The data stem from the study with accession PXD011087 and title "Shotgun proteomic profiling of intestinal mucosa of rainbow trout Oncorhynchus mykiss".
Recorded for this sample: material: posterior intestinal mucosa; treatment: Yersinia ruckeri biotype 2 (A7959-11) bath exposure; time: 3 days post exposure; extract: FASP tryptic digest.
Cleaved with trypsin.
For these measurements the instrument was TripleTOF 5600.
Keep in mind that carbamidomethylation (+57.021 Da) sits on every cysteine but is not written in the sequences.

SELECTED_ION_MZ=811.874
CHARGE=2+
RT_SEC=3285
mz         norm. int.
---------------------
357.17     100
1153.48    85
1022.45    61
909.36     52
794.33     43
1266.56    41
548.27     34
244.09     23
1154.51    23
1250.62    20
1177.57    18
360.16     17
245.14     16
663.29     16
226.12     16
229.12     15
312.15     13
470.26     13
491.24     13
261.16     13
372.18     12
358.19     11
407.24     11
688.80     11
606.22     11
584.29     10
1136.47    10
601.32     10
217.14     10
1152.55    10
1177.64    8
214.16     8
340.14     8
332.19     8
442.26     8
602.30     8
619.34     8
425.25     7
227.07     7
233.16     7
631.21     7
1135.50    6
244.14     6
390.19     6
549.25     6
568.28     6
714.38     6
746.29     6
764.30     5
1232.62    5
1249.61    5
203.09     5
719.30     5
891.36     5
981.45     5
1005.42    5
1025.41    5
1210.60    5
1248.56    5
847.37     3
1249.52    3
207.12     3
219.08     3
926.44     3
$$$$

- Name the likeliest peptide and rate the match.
  IDQIMLDMDGTENK 99%

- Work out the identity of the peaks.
  y2: 261.16
y4: 491.24
y5: 548.27
y6: 663.29
y7: 794.33
y8: 909.36
y9: 1022.45
y10: 1153.48
y11: 1266.56
b2: 229.12
b3: 357.17
b4: 470.26
b6: 714.38
y3-H2O: 372.18
y8-H2O: 891.36
y9-NH3: 1005.42
y10-H2O: 1135.50
y10-NH3: 1136.47
y11-H2O: 1248.56
y11-NH3: 1249.52
y12-H2O++: 688.80
b3-NH3: 340.14
a4: 442.26
int DQ: 244.09

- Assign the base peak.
  The signal at m/z 357.17 corresponds to b3, namely the first 3 residues (IDQ), charge 1+.

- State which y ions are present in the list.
  y2, y4, y5, y6, y7, y8, y9, y10 and y11.

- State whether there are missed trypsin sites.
  Zero.

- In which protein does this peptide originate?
  phosphopyruvate hydratase (A0A8C7V638), residues 92 to 105; the same sequence is also encoded elsewhere (other genes: 3).